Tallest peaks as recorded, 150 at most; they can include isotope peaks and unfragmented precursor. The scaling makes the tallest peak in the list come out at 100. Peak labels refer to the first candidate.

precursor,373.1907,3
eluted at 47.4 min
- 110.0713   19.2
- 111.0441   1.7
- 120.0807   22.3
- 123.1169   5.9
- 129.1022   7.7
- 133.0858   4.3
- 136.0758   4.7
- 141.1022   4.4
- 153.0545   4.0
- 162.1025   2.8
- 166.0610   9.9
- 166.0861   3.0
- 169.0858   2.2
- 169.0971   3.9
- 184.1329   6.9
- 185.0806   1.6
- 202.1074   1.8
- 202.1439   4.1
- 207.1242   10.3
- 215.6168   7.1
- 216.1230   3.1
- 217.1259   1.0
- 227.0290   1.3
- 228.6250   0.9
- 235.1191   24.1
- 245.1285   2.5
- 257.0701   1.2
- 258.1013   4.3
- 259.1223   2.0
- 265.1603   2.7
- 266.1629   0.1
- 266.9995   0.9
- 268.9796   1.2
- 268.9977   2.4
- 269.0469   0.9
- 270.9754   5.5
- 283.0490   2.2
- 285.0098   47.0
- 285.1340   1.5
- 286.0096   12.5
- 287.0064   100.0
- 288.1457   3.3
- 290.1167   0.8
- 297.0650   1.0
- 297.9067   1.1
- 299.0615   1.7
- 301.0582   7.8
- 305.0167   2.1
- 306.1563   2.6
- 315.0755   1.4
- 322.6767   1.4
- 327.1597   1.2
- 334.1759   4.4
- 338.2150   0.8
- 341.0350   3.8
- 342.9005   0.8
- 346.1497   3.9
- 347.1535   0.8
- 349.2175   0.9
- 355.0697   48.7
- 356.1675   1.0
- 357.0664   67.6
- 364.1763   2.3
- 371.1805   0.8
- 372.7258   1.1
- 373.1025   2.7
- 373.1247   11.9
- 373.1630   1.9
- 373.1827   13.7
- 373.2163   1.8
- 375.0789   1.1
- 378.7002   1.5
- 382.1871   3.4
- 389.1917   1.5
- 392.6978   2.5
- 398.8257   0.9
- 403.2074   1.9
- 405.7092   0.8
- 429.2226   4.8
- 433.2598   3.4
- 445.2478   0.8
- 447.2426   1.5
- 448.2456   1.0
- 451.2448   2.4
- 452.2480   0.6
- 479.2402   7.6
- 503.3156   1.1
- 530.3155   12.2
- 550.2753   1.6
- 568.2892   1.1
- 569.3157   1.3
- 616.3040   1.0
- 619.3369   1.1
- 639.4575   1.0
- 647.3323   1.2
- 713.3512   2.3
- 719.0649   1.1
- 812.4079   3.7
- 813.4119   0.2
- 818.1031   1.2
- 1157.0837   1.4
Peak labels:
- Imm-H, 110.07
- Imm-F, 120.08
- a2, 141.10
- y1, 166.09
- b2, 169.10
- b4²⁺, 202.11
- b3-H2O, 288.15
- b3, 306.16
- y3, 334.18
- b7²⁺, 392.70
- b4, 403.21
- b5, 550.28
- y5, 568.29
- a6, 619.34
- b6, 647.33
- y7, 812.41
- y7+i, 813.41
Interpretation: APHPFPHPAF
Estimated probability: 90%
PTMs: none | Monoisotopic mass: 1116.5505 Da | Precursor mass error: -0.2 ppm | Intensity explained: 13% | Backbone bonds with an ion: 7 of 9 | Taxon: Homo sapiens | Precursor neutral mass: 1116.550 Da | Residues the ladder does not order: A1-P2, P8-A9

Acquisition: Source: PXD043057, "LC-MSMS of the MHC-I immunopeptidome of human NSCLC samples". Taxon: Homo sapiens. Experimental condition: material: lung tumor tissue; clinical group: non-small cell lung carcinoma; extract: MHC class I immunoprecipitation (W6/32), eluted peptides. Keep in mind that nobody digested this sample with a protease before measuring it. Acquisition was done on orbitrap.